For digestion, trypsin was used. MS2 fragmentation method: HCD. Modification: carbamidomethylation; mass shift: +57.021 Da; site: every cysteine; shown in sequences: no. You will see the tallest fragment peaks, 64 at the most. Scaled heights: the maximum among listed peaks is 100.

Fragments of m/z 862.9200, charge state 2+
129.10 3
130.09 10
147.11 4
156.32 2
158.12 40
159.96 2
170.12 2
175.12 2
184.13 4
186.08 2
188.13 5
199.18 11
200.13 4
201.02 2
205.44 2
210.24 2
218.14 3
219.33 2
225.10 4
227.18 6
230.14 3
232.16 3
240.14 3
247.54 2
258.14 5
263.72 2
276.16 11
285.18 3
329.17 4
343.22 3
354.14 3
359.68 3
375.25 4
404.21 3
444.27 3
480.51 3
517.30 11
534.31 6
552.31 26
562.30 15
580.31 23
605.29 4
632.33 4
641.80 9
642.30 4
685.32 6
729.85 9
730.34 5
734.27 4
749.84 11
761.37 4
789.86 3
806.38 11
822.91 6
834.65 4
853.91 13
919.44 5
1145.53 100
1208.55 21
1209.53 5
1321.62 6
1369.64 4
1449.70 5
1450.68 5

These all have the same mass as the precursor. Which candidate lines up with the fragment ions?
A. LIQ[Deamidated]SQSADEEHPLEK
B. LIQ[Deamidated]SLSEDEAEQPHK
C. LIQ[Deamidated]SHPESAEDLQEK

Select C (LIQ[Deamidated]SHPESAEDLQEK). Matches among the b and y ions: 10 for A, 8 for B and 19 for C.

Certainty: 99%
Identified fragments:
129.10  y1-18
130.09  y1-17
147.11  y1
199.18  a2
225.10  int SH
227.18  b2
258.14  y2-18
276.16  y2
354.14  int Q[Deamidated]SH
404.21  y3
517.30  y4
552.31  a5
562.30  b5-18
580.31  b5
632.33  y5
641.80  y11^2
685.32  y12^2
749.84  y13^2
761.37  y6
789.86  b14^2
806.38  y14^2
853.91  parent-18^2
919.44  y8
1145.53  y10
1208.55  b11
1321.62  b12
1369.64  y12
1449.70  b13